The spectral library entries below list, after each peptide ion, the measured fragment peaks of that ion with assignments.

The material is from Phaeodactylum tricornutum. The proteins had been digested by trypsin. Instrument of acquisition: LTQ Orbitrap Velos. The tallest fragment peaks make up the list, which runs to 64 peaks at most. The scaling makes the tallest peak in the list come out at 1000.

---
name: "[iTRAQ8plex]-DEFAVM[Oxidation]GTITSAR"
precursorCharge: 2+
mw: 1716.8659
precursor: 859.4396
peak_mz: [112.087, 136.076, 139.086, 141.095, 141.100, 143.102, 145.108, 147.109, 149.117, 157.097, 158.092, 159.104, 161.110, 162.094, 163.110, 175.119, 201.184, 203.183, 205.190, 215.138, 219.194, 221.193, 223.201, 229.131, 246.156, 305.210, 316.164, 333.187, 417.209, 418.290, 420.236, 433.734, 434.236, 451.313, 463.182, 521.284, 533.319, 547.318, 549.278, 564.785, 648.353, 656.343, 668.351, 696.347, 705.390, 739.388, 762.412, 767.383, 788.427, 827.439, 838.457, 844.455, 866.454, 887.494, 958.533, 1105.598, 1107.544, 1216.620, 1234.641, 1349.667, 1435.703, 1505.768, 1509.758, 1511.757]
ab: [63, 92, 89, 95, 96, 67, 97, 73, 89, 141, 101, 86, 171, 83, 81, 611, 448, 170, 249, 69, 222, 73, 112, 69, 110, 120, 96, 276, 222, 63, 1000, 74, 91, 88, 92, 211, 74, 121, 442, 67, 64, 77, 300, 400, 316, 79, 62, 504, 296, 402, 293, 105, 257, 243, 293, 328, 70, 64, 445, 749, 80, 118, 95, 100]
assignment: ["R-NH3 immonium", null, null, null, null, null, null, null, null, null, "y1-NH3", null, null, null, null, "y1", null, null, null, "internal TI", null, null, null, "y2-NH3", "y2", "whole tag", "y3-NH3", "y3", "y4-NH3", null, "b1", null, "y4", null, null, "a2", null, "y5", "b2", null, null, null, "a3", "b3", "y7", "a4", null, "b4", "y8-CH4SO", "prec-CH4SO++", "a5", null, "b5", "y9-CH4SO", "y10-CH4SO", "y11-CH4SO", null, null, "y12-CH4SO", null, null, null, null, null]
Posterior probability: 99%

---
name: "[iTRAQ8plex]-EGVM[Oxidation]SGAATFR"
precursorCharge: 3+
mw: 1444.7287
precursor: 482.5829
peak_mz: [102.055, 110.071, 129.102, 139.086, 145.101, 147.109, 153.107, 157.097, 158.081, 159.104, 160.088, 161.111, 162.095, 163.098, 175.119, 198.088, 201.184, 203.183, 205.145, 219.194, 221.180, 223.201, 235.075, 305.209, 307.156, 309.164, 346.180, 369.192, 376.246, 380.572, 380.906, 400.214, 405.226, 414.734, 419.693, 423.236, 429.688, 434.252, 449.246, 451.316, 455.247, 460.254, 460.595, 474.240, 475.315, 476.262, 490.273, 491.274, 494.272, 538.285, 562.346, 565.310, 588.399, 590.342, 617.332, 622.331, 691.345, 709.362, 719.348, 721.307, 774.390, 792.397, 838.385, 856.396]
ab: [45, 167, 49, 46, 51, 58, 93, 186, 260, 175, 158, 250, 198, 250, 224, 40, 112, 60, 57, 125, 65, 44, 54, 127, 110, 42, 59, 50, 40, 42, 44, 39, 49, 40, 44, 130, 69, 176, 68, 179, 122, 125, 1000, 70, 87, 52, 40, 676, 260, 55, 190, 170, 66, 619, 82, 293, 56, 589, 98, 63, 48, 111, 40, 91]
assignment: ["E immonium", null, "internal GV-CO", null, null, null, null, "internal GV", null, null, null, null, null, null, "y1", null, null, null, null, null, null, null, "internal M[Oxidation]S", null, null, null, "y7-H2O++", null, null, null, null, null, "y3-H2O", null, "y8-H2O++", "y3", null, "b1", null, null, null, null, null, null, null, "y4-H2O", null, "b2", "y4", null, "a3", "y5", null, "b3", null, "y6", "y7-H2O", "y7", null, null, null, "y8-CH4SO", "y8-H2O", "y8"]
Posterior probability: 99%